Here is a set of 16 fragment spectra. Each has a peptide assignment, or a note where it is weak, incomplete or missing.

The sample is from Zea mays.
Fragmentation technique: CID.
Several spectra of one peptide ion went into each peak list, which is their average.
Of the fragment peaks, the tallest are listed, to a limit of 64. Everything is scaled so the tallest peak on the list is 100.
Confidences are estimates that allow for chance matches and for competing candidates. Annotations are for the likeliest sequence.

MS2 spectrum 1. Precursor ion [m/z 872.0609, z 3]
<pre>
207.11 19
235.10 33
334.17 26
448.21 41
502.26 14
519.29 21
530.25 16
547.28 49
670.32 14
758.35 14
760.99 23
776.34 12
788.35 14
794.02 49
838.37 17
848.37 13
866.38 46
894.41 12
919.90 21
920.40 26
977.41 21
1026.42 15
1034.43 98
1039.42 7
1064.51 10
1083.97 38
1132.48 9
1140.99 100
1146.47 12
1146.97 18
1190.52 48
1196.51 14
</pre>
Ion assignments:
y18^2+: 1140.99
y16^2+: 1034.43
b5: 547.28
y19^3+: 794.02
y19^2+: 1190.52
prec-17^3+: 866.38
b4: 448.21
y17^2+: 1083.97
b2: 235.10
b3: 334.17
y14^2+ 13C: 920.40
y18^3+: 760.99
y14^2+: 919.90
a5: 519.29
y15^2+: 977.41
a2: 207.11
y13^2+: 838.37
b5-17: 530.25
y5: 670.32
y12^2+: 758.35
y20^3+: 848.37
y7: 894.41
b7: 776.34
y9: 1064.51
y18-17^2+: 1132.48
Interpretation: AYVNVNDYC(cam)WHQGISHWLNTH (0.99)

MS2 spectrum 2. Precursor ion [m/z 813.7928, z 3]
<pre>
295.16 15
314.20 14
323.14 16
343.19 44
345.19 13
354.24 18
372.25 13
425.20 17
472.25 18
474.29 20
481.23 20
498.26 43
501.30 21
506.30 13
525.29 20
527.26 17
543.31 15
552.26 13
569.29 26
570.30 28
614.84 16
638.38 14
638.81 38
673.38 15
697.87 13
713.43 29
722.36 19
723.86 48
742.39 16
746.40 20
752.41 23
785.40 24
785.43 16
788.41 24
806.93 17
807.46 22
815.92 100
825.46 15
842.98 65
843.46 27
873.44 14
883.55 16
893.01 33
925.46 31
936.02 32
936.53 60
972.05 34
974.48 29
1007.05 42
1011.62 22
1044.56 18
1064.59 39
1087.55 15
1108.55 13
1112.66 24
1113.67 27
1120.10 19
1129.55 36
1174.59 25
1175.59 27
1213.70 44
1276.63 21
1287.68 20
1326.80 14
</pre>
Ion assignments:
y16^2+: 842.98
y18^2+ 13C: 936.53
y11: 1213.70
b5: 498.26
y20^2+: 1007.05
y18^2+: 936.02
y13^2+: 713.43
y10 13C: 1113.67
b6: 569.29
y10: 1112.66
y22^3+: 752.41
y15^2+: 807.46
y9: 1011.62
y4: 501.30
b5-17: 481.23
y3-18: 354.24
y8: 883.55
b3-18: 295.16
internal-VLT: 314.20
y12: 1326.80
y3: 372.25
y9^2+: 506.30
b6-17: 552.26
Interpretation: ALQNAASVAGMVLTTQAIVVEKPK (0.99)

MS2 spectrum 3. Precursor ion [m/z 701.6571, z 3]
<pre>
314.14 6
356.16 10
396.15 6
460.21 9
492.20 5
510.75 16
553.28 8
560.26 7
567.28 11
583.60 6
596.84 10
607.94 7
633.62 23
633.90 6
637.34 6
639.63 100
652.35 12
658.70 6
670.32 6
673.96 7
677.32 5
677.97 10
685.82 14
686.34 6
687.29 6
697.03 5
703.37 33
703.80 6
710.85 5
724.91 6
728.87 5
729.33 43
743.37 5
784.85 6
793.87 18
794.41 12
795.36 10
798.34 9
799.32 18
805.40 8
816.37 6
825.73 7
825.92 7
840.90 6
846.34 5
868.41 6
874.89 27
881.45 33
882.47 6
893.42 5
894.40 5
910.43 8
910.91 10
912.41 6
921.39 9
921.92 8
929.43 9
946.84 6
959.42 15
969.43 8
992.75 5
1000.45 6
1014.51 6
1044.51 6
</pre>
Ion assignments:
y16^3+: 639.63
y12^2+: 729.33
y8: 881.45
y14^2+: 874.89
y11^2+: 685.82
y7: 794.41
y17^3+: 677.97
y15^2+ 13C: 910.91
internal-PAYQ: 460.21
y15^2+: 910.43
y9: 1044.51
y13-17^2+: 784.85
Interpretation: ADPAYQSYYYSSAHLNPR (0.90)

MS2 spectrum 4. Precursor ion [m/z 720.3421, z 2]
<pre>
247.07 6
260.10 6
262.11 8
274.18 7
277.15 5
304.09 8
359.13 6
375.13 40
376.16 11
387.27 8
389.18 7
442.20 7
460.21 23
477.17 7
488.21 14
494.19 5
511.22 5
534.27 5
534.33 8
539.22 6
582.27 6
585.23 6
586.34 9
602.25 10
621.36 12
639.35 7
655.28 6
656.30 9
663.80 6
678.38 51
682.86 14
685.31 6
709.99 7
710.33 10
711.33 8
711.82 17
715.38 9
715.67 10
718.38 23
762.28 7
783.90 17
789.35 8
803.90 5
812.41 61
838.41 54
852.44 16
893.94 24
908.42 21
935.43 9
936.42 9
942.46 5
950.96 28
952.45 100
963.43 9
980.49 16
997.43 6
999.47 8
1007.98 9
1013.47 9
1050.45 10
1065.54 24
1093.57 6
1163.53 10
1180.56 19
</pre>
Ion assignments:
y8: 952.45
y7: 838.41
y6: 678.38
b4: 375.13
y9: 1065.54
a5: 460.21
y10: 1180.56
prec-17^2+: 711.82
b5: 488.21
y5: 621.36
b6: 602.25
y10-17: 1163.53
y8-17 13C: 936.42
y11^2+: 656.30
y8-17: 935.43
internal-GMD: 304.09
y3: 387.27
y4: 534.33
prec-18^2+: 711.33
b7: 762.28
y2: 274.18
internal-MD: 247.07
b3: 260.10
b6-17: 585.23
y10-17^2+: 582.27
Interpretation: AGMDINC(cam)GSFLVR (0.99)

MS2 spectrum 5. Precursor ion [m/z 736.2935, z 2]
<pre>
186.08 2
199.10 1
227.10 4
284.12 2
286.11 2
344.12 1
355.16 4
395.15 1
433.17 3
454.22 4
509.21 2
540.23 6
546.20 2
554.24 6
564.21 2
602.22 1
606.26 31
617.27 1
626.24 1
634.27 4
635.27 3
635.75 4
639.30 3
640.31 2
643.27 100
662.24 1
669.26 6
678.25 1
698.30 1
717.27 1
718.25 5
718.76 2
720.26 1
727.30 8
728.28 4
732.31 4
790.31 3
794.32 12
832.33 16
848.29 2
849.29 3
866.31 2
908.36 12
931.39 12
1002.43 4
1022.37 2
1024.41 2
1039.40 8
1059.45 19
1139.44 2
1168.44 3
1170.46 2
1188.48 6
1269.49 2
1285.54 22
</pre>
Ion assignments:
y5: 606.26
y8: 908.36
y7: 794.32
y9: 1039.40
b7-17: 718.25
y10: 1168.44
b4: 433.17
b8-17: 849.29
b8: 866.31
b5-18: 546.20
y11: 1269.49
y4: 509.21
b3-18: 286.11
b5: 564.21
y9-17: 1022.37
b8-18: 848.29
b6: 678.25
b7-18: 717.27
y6-17: 720.26
y11-18^2+: 626.24
Interpretation: AMTEMNGMPC(cam)SSR (0.99)

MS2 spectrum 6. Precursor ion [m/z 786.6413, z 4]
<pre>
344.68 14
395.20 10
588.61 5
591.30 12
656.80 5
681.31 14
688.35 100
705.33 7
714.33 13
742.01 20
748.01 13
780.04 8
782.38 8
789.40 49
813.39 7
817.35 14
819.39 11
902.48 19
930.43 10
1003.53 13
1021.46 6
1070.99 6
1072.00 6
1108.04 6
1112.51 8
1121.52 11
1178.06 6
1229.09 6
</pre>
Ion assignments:
y6: 688.35
y7: 789.40
y8: 902.48
y6^2+: 344.68
b7: 817.35
b17^3+: 681.31
b19^3+: 748.01
y9: 1003.53
b18^3+: 714.33
y5: 591.30
b19^2+: 1121.52
b21^3+: 819.39
b8: 930.43
y7^2+: 395.20
prec-17^4+: 782.38
b19-18^2+: 1112.51
b20^2+: 1178.06
b17^2+: 1021.46
b18^2+: 1070.99
b15^3+: 588.61
Interpretation: ANHFFAELPDKDLHQYDVTITPEVTSR (0.90)

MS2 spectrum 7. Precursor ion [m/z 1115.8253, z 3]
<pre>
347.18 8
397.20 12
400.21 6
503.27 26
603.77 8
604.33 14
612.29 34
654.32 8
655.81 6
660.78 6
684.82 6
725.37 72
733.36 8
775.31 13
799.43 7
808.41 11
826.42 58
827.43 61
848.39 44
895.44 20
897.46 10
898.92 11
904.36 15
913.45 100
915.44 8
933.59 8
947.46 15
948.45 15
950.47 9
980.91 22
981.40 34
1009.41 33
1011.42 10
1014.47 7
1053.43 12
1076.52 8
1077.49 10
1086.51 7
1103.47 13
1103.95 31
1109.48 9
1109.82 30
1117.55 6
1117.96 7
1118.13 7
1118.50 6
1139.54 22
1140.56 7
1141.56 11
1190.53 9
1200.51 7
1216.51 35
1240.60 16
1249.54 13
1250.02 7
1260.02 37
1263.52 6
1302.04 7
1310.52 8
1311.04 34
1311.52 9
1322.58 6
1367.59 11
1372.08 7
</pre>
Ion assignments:
b9: 913.45
b7: 725.37
b8 13C: 827.43
b8: 826.42
y8: 848.39
y18^2+: 981.40
y25^2+: 1311.04
b6: 612.29
y21^2+: 1103.95
prec-18^3+: 1109.82
y5: 503.27
b11: 1139.54
b9-18: 895.44
b12: 1240.60
y9 13C: 948.45
y9: 947.46
y16^2+: 904.36
y6: 604.33
b4: 397.20
y20^2+: 1053.43
b8-18: 808.41
y26^2+: 1367.59
y25^2+ 13C: 1311.52
y3: 347.18
y7: 733.36
y10: 1076.52
b11 13C: 1140.56
y25-18^2+: 1302.04
y12^2+: 660.78
Interpretation: APDLSQITSPETSGPGQEDN(deam)DEEVDETGVEAK (0.50); else APDLSQITSPETSGPGQ(deam)EDNDEEVDETGVEAK (0.45)
Same sequence; the site is what is uncertain.

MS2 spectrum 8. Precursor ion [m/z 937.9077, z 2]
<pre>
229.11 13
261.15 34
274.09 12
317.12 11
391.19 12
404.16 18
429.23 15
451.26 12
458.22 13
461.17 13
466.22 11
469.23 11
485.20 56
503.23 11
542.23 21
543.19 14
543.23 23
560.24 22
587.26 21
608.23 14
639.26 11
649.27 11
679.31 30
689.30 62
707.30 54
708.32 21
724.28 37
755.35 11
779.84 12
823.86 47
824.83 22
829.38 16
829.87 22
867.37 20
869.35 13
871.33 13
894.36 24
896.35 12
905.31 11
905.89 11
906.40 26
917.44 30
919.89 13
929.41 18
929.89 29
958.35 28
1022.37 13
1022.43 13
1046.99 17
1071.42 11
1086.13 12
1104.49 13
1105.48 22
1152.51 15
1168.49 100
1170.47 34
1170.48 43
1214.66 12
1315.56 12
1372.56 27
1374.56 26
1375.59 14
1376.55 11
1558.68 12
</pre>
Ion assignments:
y10: 1168.49
b7-18: 689.30
b5-18: 485.20
b7: 707.30
y6: 724.28
y2: 261.15
a7: 679.31
b9: 917.44
y8: 958.35
y12: 1372.56
y8-64: 894.36
b6: 560.24
y15^2+ 13C: 829.87
b7 13C: 708.32
b6-18: 542.23
b4: 404.16
prec-17^2+: 929.41
y15^2+: 829.38
y7: 871.33
y10-64: 1104.49
y11: 1315.56
y14^2+: 779.84
internal-SVGF: 391.19
y14: 1558.68
y9: 1071.42
b5: 503.23
y11-18^2+: 649.27
prec-64^2+: 905.89
b3: 317.12
Interpretation: C(cam)GVSVGFPISM(ox)STDC(cam)NK (0.99)

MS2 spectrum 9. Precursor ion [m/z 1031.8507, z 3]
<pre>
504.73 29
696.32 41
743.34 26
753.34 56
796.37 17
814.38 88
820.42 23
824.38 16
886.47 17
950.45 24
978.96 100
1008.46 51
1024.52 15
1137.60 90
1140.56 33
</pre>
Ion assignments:
y20^2+: 978.96
b12: 1137.60
b9: 814.38
y7: 753.34
y10: 1008.46
y6: 696.32
y23^2+: 1140.56
y10^2+: 504.73
b8: 743.34
b9-18: 796.37
y8: 824.38
b11: 1024.52
Interpretation: AVGDVETAAPLLPPPASALADEPSAGPPPDDR (0.90)

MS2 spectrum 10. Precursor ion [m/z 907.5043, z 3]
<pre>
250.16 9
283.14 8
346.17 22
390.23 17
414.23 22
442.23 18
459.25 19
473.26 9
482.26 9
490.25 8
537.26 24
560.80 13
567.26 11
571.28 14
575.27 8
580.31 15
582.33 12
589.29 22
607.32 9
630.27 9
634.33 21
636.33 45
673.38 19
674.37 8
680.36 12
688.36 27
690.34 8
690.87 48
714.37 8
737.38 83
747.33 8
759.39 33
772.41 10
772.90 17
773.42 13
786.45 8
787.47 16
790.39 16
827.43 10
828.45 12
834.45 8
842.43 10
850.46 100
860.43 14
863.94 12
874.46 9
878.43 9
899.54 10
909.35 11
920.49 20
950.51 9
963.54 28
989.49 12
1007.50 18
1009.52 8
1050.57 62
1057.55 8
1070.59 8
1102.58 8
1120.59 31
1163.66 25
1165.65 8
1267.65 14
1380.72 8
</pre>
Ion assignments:
y8: 850.46
y7: 737.38
y6: 636.33
b8: 759.39
b11: 1120.59
y9: 963.54
b7: 688.36
y5: 537.26
b6: 589.29
a5: 414.23
y7-64: 673.38
b5: 442.23
b10: 1007.50
y4: 390.23
b6-18: 571.28
b12: 1267.65
b9: 860.43
b10-18: 989.49
b9-18: 842.43
y9-64: 899.54
y9-18^2+: 473.26
b11-18: 1102.58
b13: 1380.72
Interpretation: AGIAEFVATFLFLYITILTVM(ox)GVSK (0.99)

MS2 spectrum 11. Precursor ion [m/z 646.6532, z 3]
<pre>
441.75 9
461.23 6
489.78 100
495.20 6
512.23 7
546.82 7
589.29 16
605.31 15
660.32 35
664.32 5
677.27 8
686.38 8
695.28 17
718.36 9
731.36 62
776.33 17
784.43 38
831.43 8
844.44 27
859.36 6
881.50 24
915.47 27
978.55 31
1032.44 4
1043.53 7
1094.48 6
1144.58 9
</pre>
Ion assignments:
y7: 731.36
y6: 660.32
y8: 844.44
y9: 915.47
b7-18: 776.33
b6: 695.28
y5: 589.29
y11: 1144.58
b6-18: 677.27
y10: 1043.53
b10: 1094.48
y4: 461.23
internal-TEYT: 495.20
Interpretation: AETEYTVTQALAAQEANK (0.99)

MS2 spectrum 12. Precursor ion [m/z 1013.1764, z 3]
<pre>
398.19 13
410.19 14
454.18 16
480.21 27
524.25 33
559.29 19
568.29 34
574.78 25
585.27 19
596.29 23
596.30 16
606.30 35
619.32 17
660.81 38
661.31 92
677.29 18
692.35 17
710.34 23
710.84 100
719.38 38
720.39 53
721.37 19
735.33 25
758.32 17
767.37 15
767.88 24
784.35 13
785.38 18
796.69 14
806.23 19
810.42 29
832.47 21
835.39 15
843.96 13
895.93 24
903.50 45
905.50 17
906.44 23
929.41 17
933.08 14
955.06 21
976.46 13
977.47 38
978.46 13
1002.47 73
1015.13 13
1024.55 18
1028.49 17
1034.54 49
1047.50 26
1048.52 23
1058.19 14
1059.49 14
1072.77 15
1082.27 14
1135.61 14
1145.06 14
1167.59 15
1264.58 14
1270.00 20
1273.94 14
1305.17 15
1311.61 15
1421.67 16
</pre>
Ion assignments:
b21^2+: 1002.47
y10: 1034.54
y9: 903.50
b15^2+: 660.81
y7: 719.38
y6: 606.30
b12^2+: 524.25
b5: 480.21
b12: 1047.50
b13^2+: 574.78
b8: 735.33
b19^2+: 895.93
b16^2+: 710.34
b12 13C: 1048.52
y8: 832.47
b22-17^2+: 1059.49
b11: 976.46
Interpretation: (ac)-AASHAPASVAAATDGVIEENVMAILDSSGIK (0.90)

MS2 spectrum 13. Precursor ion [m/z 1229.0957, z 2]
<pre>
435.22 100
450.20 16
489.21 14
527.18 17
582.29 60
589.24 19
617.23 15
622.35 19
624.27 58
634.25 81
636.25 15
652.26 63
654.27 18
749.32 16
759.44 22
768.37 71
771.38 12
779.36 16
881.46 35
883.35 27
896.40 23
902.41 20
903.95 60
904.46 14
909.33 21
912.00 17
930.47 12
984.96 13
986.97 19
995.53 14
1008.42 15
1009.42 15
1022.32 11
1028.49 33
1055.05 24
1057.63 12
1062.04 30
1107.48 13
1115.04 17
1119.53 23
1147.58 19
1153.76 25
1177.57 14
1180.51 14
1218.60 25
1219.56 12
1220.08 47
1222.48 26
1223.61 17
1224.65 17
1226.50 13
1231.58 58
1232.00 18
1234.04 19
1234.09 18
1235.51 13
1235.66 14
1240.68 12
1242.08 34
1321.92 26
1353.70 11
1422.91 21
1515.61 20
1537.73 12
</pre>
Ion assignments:
y3: 435.22
b6-18: 634.25
y5: 768.37
b6: 652.26
y4: 582.29
a6: 624.27
prec-18^2+: 1220.08
y6: 881.46
y16^2+: 1028.49
y17-18^2+: 1055.05
b8: 909.33
b7: 749.32
b9 13C: 1009.42
b9: 1008.42
b5: 489.21
y15^2+: 984.96
b10: 1107.48
b11: 1235.51
Interpretation: AC(cam)VASYPC(cam)VVQNNILWFYPR (0.99)

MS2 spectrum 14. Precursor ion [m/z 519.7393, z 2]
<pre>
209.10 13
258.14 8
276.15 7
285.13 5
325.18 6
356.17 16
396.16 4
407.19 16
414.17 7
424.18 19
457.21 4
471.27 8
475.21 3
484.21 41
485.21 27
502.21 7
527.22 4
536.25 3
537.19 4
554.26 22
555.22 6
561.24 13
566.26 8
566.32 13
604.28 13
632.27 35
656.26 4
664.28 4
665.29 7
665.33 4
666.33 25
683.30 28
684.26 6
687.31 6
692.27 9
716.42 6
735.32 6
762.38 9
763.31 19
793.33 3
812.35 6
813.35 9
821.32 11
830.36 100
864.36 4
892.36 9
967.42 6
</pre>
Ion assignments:
y6: 830.36
y7^2+: 484.21
b5: 632.27
y5: 683.30
b4: 485.21
y4: 554.26
b6: 763.31
internal-FEF: 424.18
b3: 356.17
y3: 407.19
b2: 209.10
internal-HFEF: 561.24
a5: 604.28
b7: 892.36
y2-18: 258.14
y2: 276.15
y5-18: 665.29
internal-HFE: 414.17
y7: 967.42
internal-FEFM: 555.22
a6: 735.32
y6-18: 812.35
internal-HF: 285.13
internal-EFME: 537.19
internal-HFE-18: 396.16
a4: 457.21
a7: 864.36
y4-18: 536.25
y7-18^2+: 475.21
Interpretation: AHFEFMEK (0.99)

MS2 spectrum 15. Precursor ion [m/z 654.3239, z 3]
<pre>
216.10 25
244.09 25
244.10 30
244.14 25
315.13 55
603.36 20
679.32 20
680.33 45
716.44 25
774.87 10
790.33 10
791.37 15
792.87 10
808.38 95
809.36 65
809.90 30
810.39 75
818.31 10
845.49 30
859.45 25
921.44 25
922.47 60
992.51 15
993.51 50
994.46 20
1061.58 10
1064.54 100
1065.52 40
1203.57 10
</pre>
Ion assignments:
y14^2+: 809.90
y7: 845.49
b2: 244.14
y6: 716.44
y15^2+: 859.45
y5: 603.36
y9: 1061.58
Interpretation: DKVAQDNESEELKQTAR (0.90)

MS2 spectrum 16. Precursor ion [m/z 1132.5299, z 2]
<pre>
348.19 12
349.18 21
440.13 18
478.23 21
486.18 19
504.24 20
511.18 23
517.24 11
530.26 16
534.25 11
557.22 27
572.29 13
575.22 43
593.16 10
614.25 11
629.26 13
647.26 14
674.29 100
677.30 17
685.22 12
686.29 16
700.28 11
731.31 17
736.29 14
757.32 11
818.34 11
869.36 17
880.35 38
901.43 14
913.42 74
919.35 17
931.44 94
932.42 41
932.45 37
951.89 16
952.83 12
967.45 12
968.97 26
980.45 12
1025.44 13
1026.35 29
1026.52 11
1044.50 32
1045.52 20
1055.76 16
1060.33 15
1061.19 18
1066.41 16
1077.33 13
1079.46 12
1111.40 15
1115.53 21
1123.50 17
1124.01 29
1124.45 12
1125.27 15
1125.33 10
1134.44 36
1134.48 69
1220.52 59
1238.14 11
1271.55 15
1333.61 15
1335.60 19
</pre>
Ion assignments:
b7: 674.29
b10: 931.44
b10-18: 913.42
y14: 1220.52
b6: 575.22
b10 13C: 932.42
y10: 880.35
b10 13C: 932.45
b11: 1044.50
prec-17^2+: 1124.01
b6-18: 557.22
b11 13C: 1045.52
b5-18: 486.18
prec-18^2+: 1123.50
b8: 731.31
y15: 1333.61
y8: 736.29
y4: 348.19
y6: 534.25
b9: 818.34
Interpretation: DSEATAVGSLLSPGVGSDSGEGGSK (0.90)